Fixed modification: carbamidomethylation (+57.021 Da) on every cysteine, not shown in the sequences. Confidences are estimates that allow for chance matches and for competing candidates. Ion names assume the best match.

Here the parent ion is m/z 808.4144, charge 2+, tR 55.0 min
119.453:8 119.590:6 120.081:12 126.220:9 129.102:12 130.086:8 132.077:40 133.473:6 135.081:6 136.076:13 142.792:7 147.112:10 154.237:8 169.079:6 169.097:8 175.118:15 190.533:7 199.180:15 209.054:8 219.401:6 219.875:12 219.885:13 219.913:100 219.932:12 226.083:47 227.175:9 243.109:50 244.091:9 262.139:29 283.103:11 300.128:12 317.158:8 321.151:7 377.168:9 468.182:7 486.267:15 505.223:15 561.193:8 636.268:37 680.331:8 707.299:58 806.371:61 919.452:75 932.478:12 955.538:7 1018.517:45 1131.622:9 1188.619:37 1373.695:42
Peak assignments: [(147.112, "y1 +K"), (262.139, "y2 +D"), (377.168, "y3 +D"), (505.223, "y4 +Q"), (636.268, "y5 +M"), (707.299, "y6 +A"), (806.371, "y7 +V"), (919.452, "y8 +I"), (1018.517, "y9 +V"), (1131.622, "y10 +L"), (1188.619, "y11 +G"), (1373.695, "y13 +GQ"), (243.109, "b2 +NQ"), (300.128, "b3 +G"), (129.102, "y1-H2O"), (130.086, "y1-NH3"), (226.083, "b2-NH3"), (283.103, "b3-NH3"), (468.182, "b5-NH3"), (680.331, "b7-NH3"), (244.091, "int QD")]
Candidate: NQGQGLVIVAMQDDK
Estimated probability: 0.90
Theoretical neutral mass: 1614.8036 Da
Mass error: +6.6 ppm
Explained intensity: 61%
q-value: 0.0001
Protein: Eukaryotic translation initiation factor 3 subunit K (eIF3k, Q9W2D9)
Location: 185-199
Organism: Drosophila melanogaster
Neutral mass: 1614.814 Da

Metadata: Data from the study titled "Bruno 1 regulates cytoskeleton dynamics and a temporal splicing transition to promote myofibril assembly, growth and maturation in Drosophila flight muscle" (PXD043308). The biological material was derived from Drosophila melanogaster. Proteolytic enzyme: trypsin. Acquired on Q Exactive HF with HCD.